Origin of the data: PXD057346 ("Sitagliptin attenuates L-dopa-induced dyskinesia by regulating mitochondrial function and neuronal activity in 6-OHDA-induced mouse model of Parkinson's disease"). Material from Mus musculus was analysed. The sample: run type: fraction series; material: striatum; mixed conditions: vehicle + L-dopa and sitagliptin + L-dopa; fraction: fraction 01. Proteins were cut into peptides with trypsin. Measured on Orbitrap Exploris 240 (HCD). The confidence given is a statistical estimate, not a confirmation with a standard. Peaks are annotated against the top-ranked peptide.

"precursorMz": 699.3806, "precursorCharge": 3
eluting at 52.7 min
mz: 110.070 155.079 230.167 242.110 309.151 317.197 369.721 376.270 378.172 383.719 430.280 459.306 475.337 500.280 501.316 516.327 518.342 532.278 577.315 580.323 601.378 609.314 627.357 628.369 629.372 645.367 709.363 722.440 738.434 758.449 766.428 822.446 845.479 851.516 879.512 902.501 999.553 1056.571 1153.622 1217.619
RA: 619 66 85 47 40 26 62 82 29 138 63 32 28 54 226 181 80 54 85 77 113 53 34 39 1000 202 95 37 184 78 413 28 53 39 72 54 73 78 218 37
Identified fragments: 376.270 is y1 +K(tmt) | 580.323 is y3 +GM(ox) | 709.363 is y4 +E | 822.446 is y5 +I | 532.278 is y8++ +PGS | 1217.619 is y10 +PG | 609.314 is y10++ | 317.197 is b1 +(tmt)-S | 430.280 is b2 +L | 501.316 is b3 +A | 629.372 is b4 +Q | 766.428 is b5 +H | 383.719 is b5++ | 879.512 is b6 +I | 459.306 is y2-CH4SO | 516.327 is y3-CH4SO | 645.367 is y4-CH4SO | 758.449 is y5-CH4SO | 845.479 is y6-CH4SO | 902.501 is y7-CH4SO | 999.553 is y8-CH4SO | 500.280 is y8-CH4SO++ | 1056.571 is y9-CH4SO | 1153.622 is y10-CH4SO | 577.315 is y10-CH4SO++ | 601.378 is a4 | 738.434 is a5 | 851.516 is a6 | 155.079 is int(PG) | 242.110 is int(PGS) | 309.151 is int(PGPG) | 110.070 is immonium H | 230.167 is tag ion
Proposed peptide: (tmt)-SLAQHIPGPGSIEGM(ox)K(tmt) - 99%
Modifications: a TMT 6/10/11-plex tag on the N-terminus, oxidation on M15 and a TMT 6/10/11-plex tag on K16
Theoretical neutral mass: 2095.1502 Da
Matched intensity: 94%
Bonds covered: 11 of 15
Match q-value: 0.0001
Protein: Syntaxin-binding protein 5-like (Stxbp5l, Q5DQR4)
Residues: 1110-1125
Organism: Mus musculus
Measured neutral mass: 2095.120 Da
Residues the ladder does not order: P7-G8, P9-S11, G14-M15